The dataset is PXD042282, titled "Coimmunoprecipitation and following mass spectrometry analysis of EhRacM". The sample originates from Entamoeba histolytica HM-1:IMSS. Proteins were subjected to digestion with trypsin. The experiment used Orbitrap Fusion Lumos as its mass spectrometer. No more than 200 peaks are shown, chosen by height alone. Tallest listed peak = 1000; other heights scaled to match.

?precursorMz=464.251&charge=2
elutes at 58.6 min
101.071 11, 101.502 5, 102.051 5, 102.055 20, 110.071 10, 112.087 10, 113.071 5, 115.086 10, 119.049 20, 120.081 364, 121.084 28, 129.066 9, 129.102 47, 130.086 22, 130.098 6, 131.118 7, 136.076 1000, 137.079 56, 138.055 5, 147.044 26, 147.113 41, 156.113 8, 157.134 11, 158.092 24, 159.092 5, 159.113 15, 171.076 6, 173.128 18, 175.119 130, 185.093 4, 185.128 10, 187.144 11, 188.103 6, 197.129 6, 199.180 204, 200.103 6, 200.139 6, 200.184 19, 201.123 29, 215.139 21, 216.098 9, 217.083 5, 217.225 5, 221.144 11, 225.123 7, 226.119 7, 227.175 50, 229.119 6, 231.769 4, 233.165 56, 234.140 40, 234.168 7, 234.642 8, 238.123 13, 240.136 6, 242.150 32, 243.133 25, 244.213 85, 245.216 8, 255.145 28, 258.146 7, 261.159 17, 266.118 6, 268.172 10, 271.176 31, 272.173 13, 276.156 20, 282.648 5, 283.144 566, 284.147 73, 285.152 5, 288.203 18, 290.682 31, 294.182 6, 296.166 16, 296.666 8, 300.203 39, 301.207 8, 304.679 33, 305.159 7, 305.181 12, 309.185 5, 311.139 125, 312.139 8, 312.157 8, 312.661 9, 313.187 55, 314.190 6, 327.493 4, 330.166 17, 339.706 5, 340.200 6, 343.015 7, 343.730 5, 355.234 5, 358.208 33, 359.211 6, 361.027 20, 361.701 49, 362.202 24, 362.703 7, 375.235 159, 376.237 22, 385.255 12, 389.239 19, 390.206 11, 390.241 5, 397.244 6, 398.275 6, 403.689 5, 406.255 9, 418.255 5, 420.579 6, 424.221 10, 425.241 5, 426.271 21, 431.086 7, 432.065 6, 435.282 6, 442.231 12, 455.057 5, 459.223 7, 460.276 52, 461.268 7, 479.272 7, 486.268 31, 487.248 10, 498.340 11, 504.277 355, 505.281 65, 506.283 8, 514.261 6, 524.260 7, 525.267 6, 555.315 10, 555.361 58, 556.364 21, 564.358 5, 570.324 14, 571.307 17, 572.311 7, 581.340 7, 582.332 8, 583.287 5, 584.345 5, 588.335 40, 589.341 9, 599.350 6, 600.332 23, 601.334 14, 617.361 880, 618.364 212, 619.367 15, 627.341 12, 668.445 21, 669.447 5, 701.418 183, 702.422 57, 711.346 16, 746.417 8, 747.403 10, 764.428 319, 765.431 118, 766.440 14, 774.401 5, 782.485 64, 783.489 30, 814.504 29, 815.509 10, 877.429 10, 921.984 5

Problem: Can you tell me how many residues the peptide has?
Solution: Residue count: 7.

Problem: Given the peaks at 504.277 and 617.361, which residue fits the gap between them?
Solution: Peak-to-peak difference 113.084; matches leucine or isoleucine (L/I), residue mass 113.084.

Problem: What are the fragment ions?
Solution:
175.119,y1 +R
288.203,y2 +L
375.235,y3 +S
504.277,y4 +E
617.361,y5 +I
309.185,y5(2+)
764.428,y6 +F
311.139,b2 +YF
424.221,b3 +I
158.092,y1-NH3
271.176,y2-NH3
358.208,y3-NH3
486.268,y4-H2O
487.248,y4-NH3
599.350,y5-H2O
600.332,y5-NH3
746.417,y6-H2O
747.403,y6-NH3
283.144,a2
173.128,internal-SL-CO
201.123,internal-SL
215.139,internal-IE-CO
217.083,internal-ES
225.123,internal-IE-H2O
233.165,internal-FI-CO
243.133,internal-IE
261.159,internal-FI
312.157,internal-IES-H2O
330.166,internal-IES
102.055,imm(E)
112.087,imm(R-NH3)
120.081,imm(F)
136.076,imm(Y)
121.084,imm(F) isotope
137.079,imm(Y) isotope
234.168,internal-FI-CO isotope
284.147,a2 isotope
285.152,a2 2nd isotope
312.139,b2 isotope
359.211,y3-NH3 isotope
376.237,y3 isotope
505.281,y4 isotope
506.283,y4 2nd isotope
601.334,y5-NH3 isotope
618.364,y5 isotope
619.367,y5 2nd isotope
765.431,y6 isotope
766.440,y6 2nd isotope

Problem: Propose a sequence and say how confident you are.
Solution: YFIESLR (confidence 0.99)
Apparently also in the isolation window: LIIQALEK/2 at m/z 464.30, with y1 147.113, b2 227.175, y2 276.156, y3 389.239, y4 460.276, y5 588.335, y6 701.418, y7 814.504